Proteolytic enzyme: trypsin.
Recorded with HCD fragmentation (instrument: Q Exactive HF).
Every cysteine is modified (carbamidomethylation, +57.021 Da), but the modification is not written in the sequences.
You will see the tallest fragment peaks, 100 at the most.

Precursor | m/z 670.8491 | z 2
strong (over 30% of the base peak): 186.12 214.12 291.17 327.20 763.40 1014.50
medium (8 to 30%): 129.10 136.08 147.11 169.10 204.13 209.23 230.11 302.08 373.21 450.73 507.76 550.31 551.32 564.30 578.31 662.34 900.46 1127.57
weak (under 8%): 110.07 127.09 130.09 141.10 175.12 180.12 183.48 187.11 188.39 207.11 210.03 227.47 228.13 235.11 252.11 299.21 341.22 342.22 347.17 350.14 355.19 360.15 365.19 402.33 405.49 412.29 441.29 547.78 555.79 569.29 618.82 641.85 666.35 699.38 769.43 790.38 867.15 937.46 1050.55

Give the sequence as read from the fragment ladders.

In neutral form, the 2+ precursor at m/z 670.8491 has a mass of 1339.684 Da.

y series from the C-terminal end, starting value H2O + H+ (19.018):
y1 147.11: +128.09 = K
y2 204.13: +57.02 = G
y3 291.17: +87.04 = S
y5 551.32: +260.15 = perhaps F + L/I (order unknown)
y6 666.35: +115.03 = D
y7 763.40: +97.05 = P
y8 900.46: +137.06 = H
y9 1014.50: +114.04 = N
y10 1127.57: +113.07 = L/I
Intact peptide (MH+) less the final y ion: 213.12 = perhaps G + R, or N + V (order unknown)

b series | from N-terminus | start H+ (1.007):
b2 214.12: +213.11 = perhaps G + R, or N + V (order unknown)
b3 327.20: +113.08 = L/I
b5 578.31: +251.11 = perhaps H + N (order unknown)
b7 790.38: +212.07 = perhaps D + P (order unknown)
b8 937.46: +147.08 = F
b9 1050.55: +113.09 = L/I
Delta (MH+ - H2O - last b): 272.13 = residues not identified by this step

Together the steps give {213.11}LNHPDFLSGK, with each open stretch written as its mass. L = Leu or Ile.

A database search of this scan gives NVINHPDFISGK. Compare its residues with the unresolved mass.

The gap of 213.11 is NV, calculated 213.111.
Calculated mass 1339.688 Da; observed 1339.684 Da.

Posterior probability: 99%
Assignments: y(1) +K at 147.11, y(2) +G at 204.13, y(3) +S at 291.17, y(5) +FI at 551.32, y(6) +D at 666.35, y(7) +P at 763.40, y(8) +H at 900.46, y(8)++ at 450.73, y(9) +N at 1014.50, y(9)++ at 507.76, y(10) +I at 1127.57, y(10)++ at 564.30, b(2) +NV at 214.12, b(3) +I at 327.20, b(5) +NH at 578.31, b(7) +PD at 790.38, b(8) +F at 937.46, b(9) +I at 1050.55, b(10)++ +S at 569.29, y(1)-H2O at 129.10, y(1)-NH3 at 130.09, y(2)-NH3 at 187.11, y(10)-NH3++ at 555.79, a(2) at 186.12, a(3) at 299.21, a(5) at 550.31, parent-NH3++ at 662.34, int(IN) at 228.13, int(NH) at 252.11, int(INH) at 365.19, immonium H at 110.07